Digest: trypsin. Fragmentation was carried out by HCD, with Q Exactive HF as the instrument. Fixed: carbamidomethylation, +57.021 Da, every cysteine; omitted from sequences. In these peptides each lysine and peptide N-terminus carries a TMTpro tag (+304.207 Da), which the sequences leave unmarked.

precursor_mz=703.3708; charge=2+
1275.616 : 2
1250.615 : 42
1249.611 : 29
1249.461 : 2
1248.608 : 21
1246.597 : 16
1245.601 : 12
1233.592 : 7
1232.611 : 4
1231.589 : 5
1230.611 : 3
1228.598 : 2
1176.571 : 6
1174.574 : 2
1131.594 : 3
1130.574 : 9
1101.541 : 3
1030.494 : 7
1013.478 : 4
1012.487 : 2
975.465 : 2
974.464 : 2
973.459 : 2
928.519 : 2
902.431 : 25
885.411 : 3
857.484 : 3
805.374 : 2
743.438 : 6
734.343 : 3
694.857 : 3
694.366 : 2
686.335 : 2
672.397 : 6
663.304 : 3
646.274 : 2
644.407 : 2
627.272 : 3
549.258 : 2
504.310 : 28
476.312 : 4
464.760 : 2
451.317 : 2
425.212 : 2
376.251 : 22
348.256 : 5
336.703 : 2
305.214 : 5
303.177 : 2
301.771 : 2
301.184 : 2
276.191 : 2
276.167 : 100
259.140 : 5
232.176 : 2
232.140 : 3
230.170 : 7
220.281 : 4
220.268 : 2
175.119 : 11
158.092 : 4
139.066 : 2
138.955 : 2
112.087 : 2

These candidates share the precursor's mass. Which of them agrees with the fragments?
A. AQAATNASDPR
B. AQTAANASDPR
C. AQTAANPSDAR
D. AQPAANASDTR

D: AQPAANASDTR.

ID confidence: firm, 99%
Marked peaks:
- immonium R-NH3, 112.087
- y1-NH3+, 158.092
- y1+, 175.119
- y2-NH3+, 259.140
- y2+, 276.167
- tag ion, 305.214
- a1+, 348.256
- b1+, 376.251
- internal PAANA, 425.212
- a2+, 476.312
- b2+, 504.310
- y5+, 549.258
- a4+, 644.407
- y6-NH3+, 646.274
- y6+, 663.304
- b4+, 672.397
- p-H2O++, 694.366
- p-NH3++, 694.857
- y7+, 734.343
- b5+, 743.438
- y8+, 805.374
- b6+, 857.484
- y9-NH3+, 885.411
- y9+, 902.431
- b7+, 928.519
- y10-H2O+, 1012.487
- y10+, 1030.494
- b9+, 1130.574